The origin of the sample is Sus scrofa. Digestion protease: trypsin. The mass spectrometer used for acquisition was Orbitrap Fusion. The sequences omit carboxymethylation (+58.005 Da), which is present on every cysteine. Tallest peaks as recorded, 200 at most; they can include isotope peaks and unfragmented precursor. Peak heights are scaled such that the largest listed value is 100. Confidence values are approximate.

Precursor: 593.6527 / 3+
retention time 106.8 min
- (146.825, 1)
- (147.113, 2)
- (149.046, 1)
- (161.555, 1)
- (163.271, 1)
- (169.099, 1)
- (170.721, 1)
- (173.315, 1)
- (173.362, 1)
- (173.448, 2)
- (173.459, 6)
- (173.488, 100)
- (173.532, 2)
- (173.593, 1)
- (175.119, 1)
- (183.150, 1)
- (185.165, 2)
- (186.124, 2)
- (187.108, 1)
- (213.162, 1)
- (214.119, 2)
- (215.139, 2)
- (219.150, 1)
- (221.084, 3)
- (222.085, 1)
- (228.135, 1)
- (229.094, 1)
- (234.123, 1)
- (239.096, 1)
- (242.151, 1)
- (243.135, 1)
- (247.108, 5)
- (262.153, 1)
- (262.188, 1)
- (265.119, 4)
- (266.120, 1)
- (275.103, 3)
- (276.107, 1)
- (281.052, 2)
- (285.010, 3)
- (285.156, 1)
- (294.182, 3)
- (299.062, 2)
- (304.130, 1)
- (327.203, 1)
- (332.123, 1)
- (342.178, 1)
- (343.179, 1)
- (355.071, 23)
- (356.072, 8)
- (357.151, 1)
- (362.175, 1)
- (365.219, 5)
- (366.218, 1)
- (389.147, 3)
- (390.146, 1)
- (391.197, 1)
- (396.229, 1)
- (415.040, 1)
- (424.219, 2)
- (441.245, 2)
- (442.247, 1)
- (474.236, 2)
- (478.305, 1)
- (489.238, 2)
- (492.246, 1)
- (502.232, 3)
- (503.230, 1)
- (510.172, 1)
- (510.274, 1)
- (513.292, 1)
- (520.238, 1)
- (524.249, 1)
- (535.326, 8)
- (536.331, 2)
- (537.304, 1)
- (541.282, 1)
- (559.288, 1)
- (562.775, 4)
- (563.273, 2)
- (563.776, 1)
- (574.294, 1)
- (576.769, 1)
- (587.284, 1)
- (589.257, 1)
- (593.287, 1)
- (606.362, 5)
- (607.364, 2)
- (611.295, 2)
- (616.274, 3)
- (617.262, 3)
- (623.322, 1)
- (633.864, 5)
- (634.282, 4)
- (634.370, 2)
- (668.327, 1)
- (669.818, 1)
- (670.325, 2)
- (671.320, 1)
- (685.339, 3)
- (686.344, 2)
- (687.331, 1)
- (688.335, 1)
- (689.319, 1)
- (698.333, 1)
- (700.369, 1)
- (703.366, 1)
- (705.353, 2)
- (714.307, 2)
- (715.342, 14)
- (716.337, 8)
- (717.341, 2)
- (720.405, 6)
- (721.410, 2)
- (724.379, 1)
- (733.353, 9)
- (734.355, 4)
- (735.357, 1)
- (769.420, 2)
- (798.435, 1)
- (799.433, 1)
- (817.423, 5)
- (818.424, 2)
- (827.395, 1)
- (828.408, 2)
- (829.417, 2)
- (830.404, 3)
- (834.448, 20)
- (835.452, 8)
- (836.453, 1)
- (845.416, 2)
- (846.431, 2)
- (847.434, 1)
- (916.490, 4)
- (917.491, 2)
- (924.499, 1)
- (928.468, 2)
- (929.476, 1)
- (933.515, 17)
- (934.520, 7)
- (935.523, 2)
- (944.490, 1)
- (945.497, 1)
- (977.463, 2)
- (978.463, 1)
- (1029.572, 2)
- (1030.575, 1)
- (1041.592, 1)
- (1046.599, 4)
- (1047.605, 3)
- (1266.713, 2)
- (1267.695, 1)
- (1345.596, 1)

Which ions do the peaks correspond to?
y1 +K = 147.113; y2 +F = 294.182; y3 +A = 365.219; y4 +I = 478.305; y5 +G = 535.326; y6 +A = 606.362; y7 +N = 720.405; y8 +N = 834.448; y9 +V = 933.515; y10 +L = 1046.599; b5 = 520.238; b6 +N = 634.282; b7 +V = 733.353; b8 +L = 846.431; y8-NH3 = 817.423; y9-NH3 = 916.490; y10-NH3 = 1029.572; b2-H2O = 275.103; b3-H2O = 332.123; b4-H2O = 389.147; b5-H2O = 502.232; b6-H2O = 616.274; b6-NH3 = 617.262; b7-H2O = 715.342; a2 = 265.119; a5 = 492.246; a7 = 705.353; internal GGL = 228.135; internal AGI = 242.151; internal GLN = 285.156; internal LNV = 327.203; internal GGLN = 342.178; internal NNAG = 357.151; internal YGGL = 391.197; internal LVNN = 441.245; a2 M+1 = 266.120; b2-H2O M+1 = 276.107; internal GGLN M+1 = 343.179; y3 M+1 = 366.218; internal LVNN M+1 = 442.247; b5-H2O M+1 = 503.230; y5 M+1 = 536.331; y6 M+1 = 607.364; y7 M+1 = 721.410; b7 M+1 = 734.355; b7 M+2 = 735.357; y8-NH3 M+1 = 818.424; y8 M+1 = 835.452; y8 M+2 = 836.453; b8 M+1 = 847.434; y9-NH3 M+1 = 917.491; y9 M+1 = 934.520; y9 M+2 = 935.523; y10-NH3 M+1 = 1030.575; y10 M+1 = 1047.605

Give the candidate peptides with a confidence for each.
EYGGLNVLVNNAGIAFK
Certainty: confident, 99%

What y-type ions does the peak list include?
y1, y2, y3, y4, y5, y6, y7, y8, y9 and y10.

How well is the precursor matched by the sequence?
The calculated value is m/z 593.6527, and the resulting error is 0.0 ppm.

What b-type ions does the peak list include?
b5, b6, b7 and b8.

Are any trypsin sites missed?
No, none.